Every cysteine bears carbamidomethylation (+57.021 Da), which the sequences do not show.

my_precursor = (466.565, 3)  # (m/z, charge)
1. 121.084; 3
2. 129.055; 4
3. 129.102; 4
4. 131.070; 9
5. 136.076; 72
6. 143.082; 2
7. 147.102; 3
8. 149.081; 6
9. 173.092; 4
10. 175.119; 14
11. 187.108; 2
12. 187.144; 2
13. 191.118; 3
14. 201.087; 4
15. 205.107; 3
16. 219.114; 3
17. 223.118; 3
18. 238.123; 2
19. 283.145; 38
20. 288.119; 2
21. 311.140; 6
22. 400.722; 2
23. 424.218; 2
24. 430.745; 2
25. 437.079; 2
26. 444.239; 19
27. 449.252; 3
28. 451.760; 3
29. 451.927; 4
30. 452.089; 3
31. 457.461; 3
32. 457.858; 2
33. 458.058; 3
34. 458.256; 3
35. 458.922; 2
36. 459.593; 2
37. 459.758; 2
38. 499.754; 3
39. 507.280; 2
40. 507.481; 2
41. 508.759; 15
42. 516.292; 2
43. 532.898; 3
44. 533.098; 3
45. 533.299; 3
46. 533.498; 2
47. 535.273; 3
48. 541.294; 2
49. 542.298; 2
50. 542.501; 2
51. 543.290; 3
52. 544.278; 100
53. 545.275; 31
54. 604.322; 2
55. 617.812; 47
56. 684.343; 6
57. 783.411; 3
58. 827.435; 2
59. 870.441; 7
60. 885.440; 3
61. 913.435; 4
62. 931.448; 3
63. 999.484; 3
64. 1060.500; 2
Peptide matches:
* YFAESVRPGSER (confidence 99%)
Modifications: none; Formula: C61H92N18O20; Intensity explained: 70%; Bonds covered: 6 of 11; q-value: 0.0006; Measured neutral mass: 1396.673 Da
Peak annotations:
m/z 175.119: y1
m/z 400.722: y7(2+)
m/z 444.239: y8(2+)
m/z 508.759: y9(2+)
m/z 544.278: y10(2+)
m/z 617.812: y11(2+)
m/z 311.140: b2
m/z 684.343: y6-17
m/z 783.411: y7-17
m/z 870.441: y8-17
m/z 999.484: y9-17
m/z 499.754: y9-18(2+)
m/z 535.273: y10-18(2+)
m/z 283.145: a2
m/z 173.092: int(AE-28)
m/z 187.108: int(SV)
m/z 191.118: int(FA-28)
m/z 201.087: int(AE)
m/z 219.114: int(FA)
m/z 288.119: int(AES)
m/z 136.076: immonium Y

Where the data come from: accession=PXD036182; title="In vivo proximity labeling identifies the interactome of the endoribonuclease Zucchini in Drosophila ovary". Species: Drosophila melanogaster. Sample conditions: material: ovary; extract: streptavidin-enriched biotinylated peptides. For digestion, trypsin was used. Note that the data were acquired on Orbitrap Eclipse with HCD fragmentation.